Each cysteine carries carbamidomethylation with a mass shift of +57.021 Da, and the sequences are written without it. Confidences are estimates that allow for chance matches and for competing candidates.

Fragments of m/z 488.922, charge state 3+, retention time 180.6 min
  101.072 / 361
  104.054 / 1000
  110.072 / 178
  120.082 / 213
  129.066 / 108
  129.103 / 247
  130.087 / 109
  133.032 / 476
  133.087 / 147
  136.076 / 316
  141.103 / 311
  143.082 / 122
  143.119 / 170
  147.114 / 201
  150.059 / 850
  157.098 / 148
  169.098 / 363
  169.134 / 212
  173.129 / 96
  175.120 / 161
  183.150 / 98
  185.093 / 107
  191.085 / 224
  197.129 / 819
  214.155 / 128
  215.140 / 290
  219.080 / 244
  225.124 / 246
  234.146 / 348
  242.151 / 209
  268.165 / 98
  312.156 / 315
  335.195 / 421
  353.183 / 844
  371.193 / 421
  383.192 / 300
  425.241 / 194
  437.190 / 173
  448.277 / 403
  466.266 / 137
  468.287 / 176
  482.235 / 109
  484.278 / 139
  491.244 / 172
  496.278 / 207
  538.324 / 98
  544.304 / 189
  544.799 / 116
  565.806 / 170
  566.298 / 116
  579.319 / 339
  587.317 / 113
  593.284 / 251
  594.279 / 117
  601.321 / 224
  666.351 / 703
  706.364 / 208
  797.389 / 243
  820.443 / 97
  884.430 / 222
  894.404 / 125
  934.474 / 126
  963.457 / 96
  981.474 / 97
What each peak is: 147.114 y1 +K; 234.146 y2 +S; 335.195 y3 +T; 448.277 y4 +L; 579.319 y5 +M; 666.351 y6 +S; 797.389 y7 +M; 884.430 y8 +S; 981.474 y9 +P; 491.244 y9(2+); 371.193 b3 +ELQ; 484.278 b4 +L; 129.103 y1-18; 130.087 y1-17; 963.457 y9-18; 482.235 y9-18(2+); 225.124 b2-18; 353.183 b3-18; 466.266 b4-18; 215.140 a2; 157.098 internal PS-28; 185.093 internal PS; 191.085 internal SM-28; 214.155 internal LQ-28; 219.080 internal SM; 242.151 internal LQ; 101.072 immonium Q; 104.054 immonium M
Candidate: ELQLPSMSMLTSK
Confidence: confident
Modified residues: none; Formula: C62H109N15O21S2; Calculated mass: 1463.7364 Da; Intensity explained: 50%; Backbone bonds with an ion: 10 of 12; Source protein: E3 ubiquitin-protein ligase HUWE1 (HUWE1, Q7Z6Z7); Protein positions: 3704-3716; Species: Homo sapiens; Precursor neutral mass: 1463.744 Da

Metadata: The sample material stems from Homo sapiens. The digesting enzyme was trypsin. Fragmentation by HCD.